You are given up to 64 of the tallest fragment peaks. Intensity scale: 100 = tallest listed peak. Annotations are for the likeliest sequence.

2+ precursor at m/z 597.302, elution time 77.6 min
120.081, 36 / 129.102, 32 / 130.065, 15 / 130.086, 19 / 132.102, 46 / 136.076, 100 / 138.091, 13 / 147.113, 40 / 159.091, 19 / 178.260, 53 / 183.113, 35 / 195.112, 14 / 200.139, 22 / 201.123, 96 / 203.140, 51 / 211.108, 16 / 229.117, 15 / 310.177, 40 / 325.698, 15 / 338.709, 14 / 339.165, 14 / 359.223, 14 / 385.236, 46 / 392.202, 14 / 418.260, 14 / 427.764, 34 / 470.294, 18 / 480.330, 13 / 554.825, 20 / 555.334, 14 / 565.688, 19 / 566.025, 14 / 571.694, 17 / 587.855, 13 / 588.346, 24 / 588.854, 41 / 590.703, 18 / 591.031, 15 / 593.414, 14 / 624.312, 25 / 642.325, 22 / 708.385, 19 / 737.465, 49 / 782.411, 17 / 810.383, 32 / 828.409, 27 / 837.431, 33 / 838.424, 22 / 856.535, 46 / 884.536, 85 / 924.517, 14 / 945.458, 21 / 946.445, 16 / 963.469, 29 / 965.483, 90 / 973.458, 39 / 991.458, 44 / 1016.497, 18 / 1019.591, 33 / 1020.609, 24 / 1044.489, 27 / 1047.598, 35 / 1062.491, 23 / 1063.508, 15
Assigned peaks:
y1 +L 132.102
y2 +A 203.140
y5 +RWY 708.385
y6 +E 837.431
y7 +Q 965.483
b2 +EV 229.117
b5 +QER 642.325
b6 +W 828.409
b7 +Y 991.458
b8 +A 1062.491
b2-H2O 211.108
b3-H2O 339.165
b5-H2O 624.312
b6-H2O 810.383
b7-H2O 973.458
b8-H2O 1044.489
a2 201.123
a7 963.469
Imm-Y 136.076
Imm-W 159.091
Candidates:
* EVQERWYAL, probability 99%
Molecular formula: C55H80N14O16; Calculated mass: 1192.5877 Da; Bond coverage: 7 of 8; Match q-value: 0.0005; Precursor neutral mass: 1192.589 Da
Likely co-fragmented peptide: RLPLISGFYK (2+, m/z 597.36): y1 147.113, y2 310.177, b4 480.330, b5 593.414, b7 737.465, b8 884.536, y8 924.517, b9 1047.598

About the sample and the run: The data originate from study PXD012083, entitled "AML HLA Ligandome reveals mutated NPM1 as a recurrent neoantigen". This one is from Homo sapiens. Digestion: none; peptides measured without protease treatment. How were the ions fragmented? By HCD.